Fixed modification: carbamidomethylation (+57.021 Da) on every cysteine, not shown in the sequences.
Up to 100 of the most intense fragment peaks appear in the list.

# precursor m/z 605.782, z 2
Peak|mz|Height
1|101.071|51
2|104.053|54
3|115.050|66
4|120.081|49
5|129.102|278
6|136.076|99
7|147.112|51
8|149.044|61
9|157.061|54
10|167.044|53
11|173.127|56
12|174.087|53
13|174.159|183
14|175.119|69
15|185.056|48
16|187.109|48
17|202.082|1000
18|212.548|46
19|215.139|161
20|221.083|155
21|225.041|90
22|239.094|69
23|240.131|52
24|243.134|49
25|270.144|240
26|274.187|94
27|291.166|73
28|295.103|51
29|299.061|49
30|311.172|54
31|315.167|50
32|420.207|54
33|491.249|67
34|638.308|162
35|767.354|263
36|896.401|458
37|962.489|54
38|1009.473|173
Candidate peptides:
#1 SNIEEFAEGSK [0.99]
PTMs: none
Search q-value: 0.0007
Protein match: Heterogeneous nuclear ribonucleoprotein D-like (HNRNPDL, O14979)
Taxon: Homo sapiens
Specificity: one end was not made by the enzyme
Residues whose order the peaks leave open: S1-N2, G9-S10
Peaks accounted for: {"immonium F": 120.081, "y1-H2O": 129.102, "y1": 147.112, "a2": 174.087, "b2-NH3": 185.056, "b2": 202.082, "int(IE-CO)": 215.139, "int(IE)": 243.134, "y3": 291.166, "b3": 315.167, "y4": 420.207, "y5": 491.249, "y6": 638.308, "y7": 767.354, "y8": 896.401, "y9": 1009.473}

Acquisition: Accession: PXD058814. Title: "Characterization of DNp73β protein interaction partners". This sample is of Homo sapiens origin. Conditions of this sample: strain: Saos-2; material: cells; extract: co-immunoprecipitate. Protease: trypsin. The instrument was Q Exactive HF, and the fragmentation method was HCD.